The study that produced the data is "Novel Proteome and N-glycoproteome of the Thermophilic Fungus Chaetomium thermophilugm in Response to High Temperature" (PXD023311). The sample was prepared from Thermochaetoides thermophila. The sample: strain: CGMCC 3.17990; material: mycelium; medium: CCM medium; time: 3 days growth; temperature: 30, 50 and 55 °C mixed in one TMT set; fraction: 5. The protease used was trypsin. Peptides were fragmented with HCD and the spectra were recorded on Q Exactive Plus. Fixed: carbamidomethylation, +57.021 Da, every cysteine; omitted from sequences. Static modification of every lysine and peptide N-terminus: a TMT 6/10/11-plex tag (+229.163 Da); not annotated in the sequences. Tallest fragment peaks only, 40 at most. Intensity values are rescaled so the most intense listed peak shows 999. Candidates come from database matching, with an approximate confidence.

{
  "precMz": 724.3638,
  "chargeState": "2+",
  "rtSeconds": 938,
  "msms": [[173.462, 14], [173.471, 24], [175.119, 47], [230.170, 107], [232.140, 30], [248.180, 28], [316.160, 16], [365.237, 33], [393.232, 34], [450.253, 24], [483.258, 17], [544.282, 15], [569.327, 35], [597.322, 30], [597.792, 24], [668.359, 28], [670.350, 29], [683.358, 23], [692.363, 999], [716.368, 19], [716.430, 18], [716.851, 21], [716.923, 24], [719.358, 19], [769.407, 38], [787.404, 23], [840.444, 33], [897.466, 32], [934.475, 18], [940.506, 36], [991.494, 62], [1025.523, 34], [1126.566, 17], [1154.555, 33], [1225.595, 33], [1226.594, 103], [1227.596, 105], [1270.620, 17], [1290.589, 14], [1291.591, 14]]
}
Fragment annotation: 175.119 y1, 230.170 cleaved tag, 365.237 a1, 393.232 b1, 450.253 b2, 544.282 y5-CH4SO, 569.327 a3, 597.322 b3, 668.359 b4, 692.363 precursor-CH4SO++, 716.368 y7-CH4SO, 769.407 b5, 787.404 y8-CH4SO, 840.444 b6, 897.466 b7, 934.475 y9-CH4SO, 991.494 y10-CH4SO, 1025.523 b8, 1126.566 b9
Top candidate: YGFATAGQTM[+15.9949]R, 99%
Modifications: oxidation on M10
Chemical formula: C60[13C]4H99N16[15N]O19S
Theoretical neutral mass: 1446.7128 Da
Explained intensity: 72%
Protein: Alpha-mannosidase (CTHT_0067100, G0SGP6)
Order not shown by the fragments: none